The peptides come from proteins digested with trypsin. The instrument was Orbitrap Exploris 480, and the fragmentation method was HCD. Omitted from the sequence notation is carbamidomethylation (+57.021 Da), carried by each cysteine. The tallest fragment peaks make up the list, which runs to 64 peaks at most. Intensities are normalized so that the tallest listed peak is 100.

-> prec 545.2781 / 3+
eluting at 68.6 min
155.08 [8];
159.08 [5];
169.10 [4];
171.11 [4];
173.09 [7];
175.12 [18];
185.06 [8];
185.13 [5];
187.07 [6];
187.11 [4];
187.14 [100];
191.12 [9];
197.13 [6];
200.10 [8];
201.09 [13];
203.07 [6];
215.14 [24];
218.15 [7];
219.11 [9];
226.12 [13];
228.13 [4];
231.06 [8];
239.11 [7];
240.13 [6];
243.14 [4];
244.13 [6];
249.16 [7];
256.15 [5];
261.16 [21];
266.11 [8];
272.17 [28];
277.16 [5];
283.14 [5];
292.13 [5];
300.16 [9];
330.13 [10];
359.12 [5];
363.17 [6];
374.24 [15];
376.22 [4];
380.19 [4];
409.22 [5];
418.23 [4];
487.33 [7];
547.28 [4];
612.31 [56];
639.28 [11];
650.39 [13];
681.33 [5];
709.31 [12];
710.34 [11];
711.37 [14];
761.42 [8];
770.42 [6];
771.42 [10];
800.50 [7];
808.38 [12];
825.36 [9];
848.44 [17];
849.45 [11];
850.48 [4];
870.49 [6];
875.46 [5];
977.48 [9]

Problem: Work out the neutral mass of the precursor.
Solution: 1632.812 Da, found by subtracting 1.00728 from the m/z and multiplying the difference by 3.

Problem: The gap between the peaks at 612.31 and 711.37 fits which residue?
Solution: The gap comes to 99.06. The residue that fits is valine (V), residue mass 99.07.

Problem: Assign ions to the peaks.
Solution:
ion	m/z
y1 +R	175.12
y2 +P	272.17
y5 +PNE	612.31
y6 +V	711.37
y7 +H	848.44
y8 +E	977.48
y12++	710.34
b2 +TL	215.14
b2-H2O	197.13
a2	187.14
int AE-CO	173.09
int LA	185.13
int AE	201.09
int AEE	330.13
int LEH	380.19

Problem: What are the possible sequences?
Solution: TLAEELEHVPNEPR
Estimated confidence: near certain, 99%
Further peaks fit a co-eluting peptide: DDQQGPAAAQYIINK (3+, m/z 544.61): b2 231.06, y2 261.16, b3 359.12, y3 374.24, y4 487.33, y5 650.39